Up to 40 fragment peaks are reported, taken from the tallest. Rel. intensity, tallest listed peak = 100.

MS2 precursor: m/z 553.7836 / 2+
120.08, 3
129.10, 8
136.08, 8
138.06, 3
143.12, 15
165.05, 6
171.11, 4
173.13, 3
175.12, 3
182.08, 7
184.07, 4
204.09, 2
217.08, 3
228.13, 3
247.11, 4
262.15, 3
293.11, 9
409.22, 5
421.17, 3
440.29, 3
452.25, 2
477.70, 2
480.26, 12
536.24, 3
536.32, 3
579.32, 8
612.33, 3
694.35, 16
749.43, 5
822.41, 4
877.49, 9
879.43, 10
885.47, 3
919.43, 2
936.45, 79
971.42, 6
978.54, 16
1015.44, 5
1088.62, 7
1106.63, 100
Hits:
  AVGGQDVAFSR (99%)
Modifications: none
Calculated mass: 1105.5516 Da
Bonds covered: 9 of 10
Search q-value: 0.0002
Protein: SH3 and PX domain-containing protein 2B (SH3PXD2B, A1X283)
Protein positions: 688-698
Fragment assignments: 120.08 is immonium F; 143.12 is a2; 171.11 is b2; 175.12 is y1; 228.13 is b3; 262.15 is y2; 409.22 is y3; 480.26 is y4; 579.32 is y5; 694.35 is y6; 822.41 is y7; 879.43 is y8; 919.43 is y9-17; 936.45 is y9

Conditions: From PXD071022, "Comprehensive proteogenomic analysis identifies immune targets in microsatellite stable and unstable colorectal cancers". Taxon: Homo sapiens. Recorded for this sample: material: primary tumor tissue (colon); clinical group: gastrointestinal stromal tumor; extract: HLA class I peptides (W6/32 immunoprecipitation). Digestion protocol: none (no protease). Recorded on Orbitrap Ascend.